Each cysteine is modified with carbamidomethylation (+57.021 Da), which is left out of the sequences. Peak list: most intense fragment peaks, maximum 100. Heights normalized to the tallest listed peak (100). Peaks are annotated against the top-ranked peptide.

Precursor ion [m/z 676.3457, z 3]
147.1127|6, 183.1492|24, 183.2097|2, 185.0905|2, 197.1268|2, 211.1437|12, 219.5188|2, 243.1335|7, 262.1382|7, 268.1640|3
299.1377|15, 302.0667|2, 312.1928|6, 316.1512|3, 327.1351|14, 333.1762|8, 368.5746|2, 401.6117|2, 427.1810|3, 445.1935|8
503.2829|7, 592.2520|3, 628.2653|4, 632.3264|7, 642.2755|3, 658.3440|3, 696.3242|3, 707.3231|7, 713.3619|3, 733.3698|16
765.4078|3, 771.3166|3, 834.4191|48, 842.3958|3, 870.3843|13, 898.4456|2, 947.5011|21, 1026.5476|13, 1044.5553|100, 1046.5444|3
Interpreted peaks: 147.1127 -> y1 +K | 262.1382 -> y2 +D | 333.1762 -> y3 +A | 503.2829 -> y5 +GL | 632.3264 -> y6 +E | 733.3698 -> y7 +T | 834.4191 -> y8 +T | 947.5011 -> y9 +L | 1044.5553 -> y10 +P | 327.1351 -> b2 +YY | 628.2653 -> b5 +VSD | 870.3843 -> b7 +LE | 316.1512 -> y3-NH3 | 1026.5476 -> y10-H2O | 299.1377 -> a2 | 842.3958 -> a7 | 183.1492 -> int(IP-CO) | 211.1437 -> int(IP) | 243.1335 -> int(LE) | 312.1928 -> int(PLT) | 445.1935 -> int(SDLE)
Putative peptide: YYVSDLEIPLTTEGLADK
Certainty: 99%
Monoisotopic mass: 2026.0147 Da
Error: +0.3 ppm
Cleavages seen: 12 of 17
Protein match: Flagellin biosynthesis protein FlgD (BKM63_19675, A0A1J7CKK8)
Location: 128-145
Observed mass: 2026.015 Da
Order taken from the database: V3-D5, L6-E7, G14-L15

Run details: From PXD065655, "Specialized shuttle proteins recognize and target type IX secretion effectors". The specimen is from Flavobacterium johnsoniae. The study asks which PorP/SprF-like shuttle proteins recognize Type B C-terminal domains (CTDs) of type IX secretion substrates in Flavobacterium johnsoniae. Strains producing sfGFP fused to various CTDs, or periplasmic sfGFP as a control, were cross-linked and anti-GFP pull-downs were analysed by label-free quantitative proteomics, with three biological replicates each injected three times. Experimental condition: strain: CJ1827 (streptomycin-resistant derivative of ATCC 17061); material: cell lysate; medium: Casitone Yeast Extract (CYE); extract: anti-GFP co-immunoprecipitation after DSSO cross-linking. Proteolytic enzyme: trypsin. Source instrument: Q Exactive Plus. Processing: isotope clusters collapsed and converted to charge 1; other peaks left as measured.